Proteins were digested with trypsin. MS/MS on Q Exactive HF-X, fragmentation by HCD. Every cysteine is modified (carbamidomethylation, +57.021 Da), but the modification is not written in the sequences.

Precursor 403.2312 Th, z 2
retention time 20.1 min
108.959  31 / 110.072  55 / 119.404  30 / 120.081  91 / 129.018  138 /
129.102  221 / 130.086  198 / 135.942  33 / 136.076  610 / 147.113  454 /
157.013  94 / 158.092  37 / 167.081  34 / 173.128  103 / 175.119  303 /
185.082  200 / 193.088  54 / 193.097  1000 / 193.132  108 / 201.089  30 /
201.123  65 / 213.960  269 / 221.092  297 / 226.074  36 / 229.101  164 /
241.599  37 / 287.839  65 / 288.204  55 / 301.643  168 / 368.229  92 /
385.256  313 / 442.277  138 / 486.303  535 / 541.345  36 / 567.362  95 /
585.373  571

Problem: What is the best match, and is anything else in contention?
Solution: GYVTPIR (prob. 0.99)

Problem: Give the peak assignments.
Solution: 175.119: y1 | 288.204: y2 | 385.256: y3 | 486.303: y4 | 585.373: y5 | 221.092: b2 | 158.092: y1-NH3 | 368.229: y3-NH3 | 567.362: y5-H2O | 193.097: a2 | 173.128: internal VT-CO | 201.123: internal VT | 136.076: Imm-Y

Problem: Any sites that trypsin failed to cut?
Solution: No site was missed.

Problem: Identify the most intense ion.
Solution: m/z 193.097 is a2: the first 2 residues (GY), charge 1+, minus CO.